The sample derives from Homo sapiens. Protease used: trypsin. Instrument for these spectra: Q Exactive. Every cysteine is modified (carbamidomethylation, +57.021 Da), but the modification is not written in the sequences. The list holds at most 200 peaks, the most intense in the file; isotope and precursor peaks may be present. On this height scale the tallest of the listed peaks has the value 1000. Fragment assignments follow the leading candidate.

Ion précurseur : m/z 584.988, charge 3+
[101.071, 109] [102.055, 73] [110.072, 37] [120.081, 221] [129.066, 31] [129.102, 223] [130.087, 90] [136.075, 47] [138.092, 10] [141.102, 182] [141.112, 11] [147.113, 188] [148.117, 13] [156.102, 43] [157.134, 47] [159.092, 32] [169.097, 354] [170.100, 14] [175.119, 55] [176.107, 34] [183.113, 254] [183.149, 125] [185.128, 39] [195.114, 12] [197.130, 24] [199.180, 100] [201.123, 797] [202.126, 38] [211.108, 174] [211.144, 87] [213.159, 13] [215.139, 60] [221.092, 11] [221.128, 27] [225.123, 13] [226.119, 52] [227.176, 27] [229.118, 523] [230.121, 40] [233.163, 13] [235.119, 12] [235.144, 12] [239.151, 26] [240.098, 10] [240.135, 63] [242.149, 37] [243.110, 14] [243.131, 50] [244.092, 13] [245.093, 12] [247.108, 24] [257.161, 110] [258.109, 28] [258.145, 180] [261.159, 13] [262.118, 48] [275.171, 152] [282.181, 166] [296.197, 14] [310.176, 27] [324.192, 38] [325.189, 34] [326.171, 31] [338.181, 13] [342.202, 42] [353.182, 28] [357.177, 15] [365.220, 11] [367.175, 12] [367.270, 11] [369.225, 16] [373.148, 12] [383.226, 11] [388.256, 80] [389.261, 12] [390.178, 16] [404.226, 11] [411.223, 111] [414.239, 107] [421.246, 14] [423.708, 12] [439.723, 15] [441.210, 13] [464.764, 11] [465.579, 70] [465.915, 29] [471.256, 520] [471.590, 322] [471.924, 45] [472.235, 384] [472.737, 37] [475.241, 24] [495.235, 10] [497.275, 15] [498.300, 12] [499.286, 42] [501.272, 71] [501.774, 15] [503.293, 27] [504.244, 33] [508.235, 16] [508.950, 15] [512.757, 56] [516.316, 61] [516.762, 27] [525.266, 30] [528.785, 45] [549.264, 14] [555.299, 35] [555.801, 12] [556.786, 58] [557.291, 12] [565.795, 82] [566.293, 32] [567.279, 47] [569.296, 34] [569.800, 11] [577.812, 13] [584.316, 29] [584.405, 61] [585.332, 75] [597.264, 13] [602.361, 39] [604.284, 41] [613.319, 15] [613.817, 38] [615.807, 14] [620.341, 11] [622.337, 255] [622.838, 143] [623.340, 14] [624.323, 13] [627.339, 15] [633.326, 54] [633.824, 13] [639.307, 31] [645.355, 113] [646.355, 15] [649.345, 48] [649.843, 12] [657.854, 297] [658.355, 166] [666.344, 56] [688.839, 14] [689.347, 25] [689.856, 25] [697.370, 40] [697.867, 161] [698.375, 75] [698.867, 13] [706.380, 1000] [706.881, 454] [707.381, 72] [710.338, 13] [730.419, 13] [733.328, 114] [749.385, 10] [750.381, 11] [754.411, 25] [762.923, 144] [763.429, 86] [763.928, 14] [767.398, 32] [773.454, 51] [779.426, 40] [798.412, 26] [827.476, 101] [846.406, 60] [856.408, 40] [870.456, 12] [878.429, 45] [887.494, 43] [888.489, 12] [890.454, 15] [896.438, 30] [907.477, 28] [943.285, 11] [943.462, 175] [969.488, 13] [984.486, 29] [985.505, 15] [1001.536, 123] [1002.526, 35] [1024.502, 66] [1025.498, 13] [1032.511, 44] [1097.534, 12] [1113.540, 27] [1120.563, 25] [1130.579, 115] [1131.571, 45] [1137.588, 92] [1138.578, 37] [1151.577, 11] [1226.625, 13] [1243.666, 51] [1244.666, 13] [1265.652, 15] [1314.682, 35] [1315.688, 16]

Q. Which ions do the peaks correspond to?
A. 147.113 y1 +K; 275.171 y2 +Q; 138.092 y2^2; 388.256 y3 +I; 516.316 y4 +Q; 645.355 y5 +E; 773.454 y6 +K; 887.494 y7 +N; 1001.536 y8 +N; 501.272 y8^2; 1130.579 y9 +E; 565.795 y9^2; 1243.666 y10 +L; 622.337 y10^2; 657.854 y11^2 +A; 706.380 y12^2 +P; 471.256 y12^3; 762.923 y13^2 +L; 508.950 y13^3; 229.118 b2 +EV; 342.202 b3 +L; 129.102 y1-H2O; 130.087 y1-NH3; 257.161 y2-H2O; 258.145 y2-NH3; 498.300 y4-H2O; 499.286 y4-NH3; 627.339 y5-H2O; 556.786 y9-H2O^2; 613.817 y10-NH3^2; 649.345 y11-NH3^2; 697.370 y12-H2O^2; 697.867 y12-NH3^2; 754.411 y13-NH3^2; 211.108 b2-H2O; 324.192 b3-H2O; 421.246 b4-H2O; 102.055 a1; 201.123 a2; 141.102 PA-CO internal; 157.134 AL-CO internal; 169.097 PA internal; 183.149 LP-CO internal; 185.128 AL internal; 211.144 LP internal; 213.159 VL internal; 240.098 EQ-H2O internal; 242.149 QI internal; 244.092 EN internal; 258.109 EQ internal; 282.181 LPA internal; 357.177 LEN internal; 411.223 PALE internal; 525.266 PALEN internal; 639.307 PALENN internal; 101.071 Q immonium; 148.117 y1 isotope; 170.100 PA internal isotope; 202.126 a2 isotope; 230.121 b2 isotope; 389.261 y3 isotope; 471.590 y12^3 isotope; 471.924 y12^3 2nd isotope; 501.774 y8^2 isotope; 557.291 y9-H2O^2 isotope; 566.293 y9^2 isotope; 622.838 y10^2 isotope; 623.340 y10^2 2nd isotope; 646.355 y5 isotope; 649.843 y11-NH3^2 isotope; 658.355 y11^2 isotope; 698.375 y12-NH3^2 isotope; 706.881 y12^2 isotope; 707.381 y12^2 2nd isotope; 763.429 y13^2 isotope; 763.928 y13^2 2nd isotope; 1244.666 y10 isotope

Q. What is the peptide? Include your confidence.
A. EVLPALENNKEQIQK - almost certain
Apparently also in the isolation window: ELTPQVVSAAR, charge 2, m/z 585.83; its peaks: 175.119 y1; 243.131 b2; 404.226 y4; 503.293 y5; 569.296 b5; 602.361 y6; 730.419 y7; 827.476 y8